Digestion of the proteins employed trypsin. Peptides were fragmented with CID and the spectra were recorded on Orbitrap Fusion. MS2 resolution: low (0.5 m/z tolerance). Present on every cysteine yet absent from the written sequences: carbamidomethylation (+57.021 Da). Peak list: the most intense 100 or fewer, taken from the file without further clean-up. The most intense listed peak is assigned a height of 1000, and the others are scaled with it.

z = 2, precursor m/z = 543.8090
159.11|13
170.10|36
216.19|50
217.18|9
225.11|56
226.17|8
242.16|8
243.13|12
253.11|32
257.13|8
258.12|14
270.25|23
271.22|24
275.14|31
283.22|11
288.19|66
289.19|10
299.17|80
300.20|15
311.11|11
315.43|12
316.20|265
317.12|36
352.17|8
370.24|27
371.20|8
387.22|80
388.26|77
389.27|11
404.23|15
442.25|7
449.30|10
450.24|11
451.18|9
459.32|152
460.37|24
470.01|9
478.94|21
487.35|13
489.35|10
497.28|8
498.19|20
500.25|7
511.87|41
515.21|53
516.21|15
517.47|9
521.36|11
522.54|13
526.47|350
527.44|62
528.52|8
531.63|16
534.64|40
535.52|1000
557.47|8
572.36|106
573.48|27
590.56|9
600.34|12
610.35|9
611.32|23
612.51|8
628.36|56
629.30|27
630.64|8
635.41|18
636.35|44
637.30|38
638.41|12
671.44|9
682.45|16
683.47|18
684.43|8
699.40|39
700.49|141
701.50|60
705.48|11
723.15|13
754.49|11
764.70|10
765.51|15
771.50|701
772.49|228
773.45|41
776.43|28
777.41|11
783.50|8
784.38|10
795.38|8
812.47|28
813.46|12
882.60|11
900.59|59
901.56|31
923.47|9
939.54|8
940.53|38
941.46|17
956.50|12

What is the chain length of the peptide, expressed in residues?
Residues: 9.

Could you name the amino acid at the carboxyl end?
Lysine (K)

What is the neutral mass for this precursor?
First m/z − 1.00728, then × 2: 1085.603 Da.

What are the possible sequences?
WEAQIALQK
Match confidence: high, 99%

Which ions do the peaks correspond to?
275.14 (y2 +QK), 388.26 (y3 +L), 459.32 (y4 +A), 572.36 (y5 +I), 700.49 (y6 +Q), 771.50 (y7 +A), 900.59 (y8 +E), 316.20 (b2 +WE), 387.22 (b3 +A), 515.21 (b4 +Q), 628.36 (b5 +I), 699.40 (b6 +A), 812.47 (b7 +L), 940.53 (b8 +Q), 299.17 (b2-NH3), 498.19 (b4-NH3), 611.32 (b5-NH3), 288.19 (a2), 389.27 (y3 M+1), 460.37 (y4 M+1), 516.21 (b4 M+1), 573.48 (y5 M+1), 612.51 (b5-NH3 M+1), 629.30 (b5 M+1), 701.50 (y6 M+1), 772.49 (y7 M+1), 813.46 (b7 M+1), 901.56 (y8 M+1), 941.46 (b8 M+1)

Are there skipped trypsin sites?
Count: 0.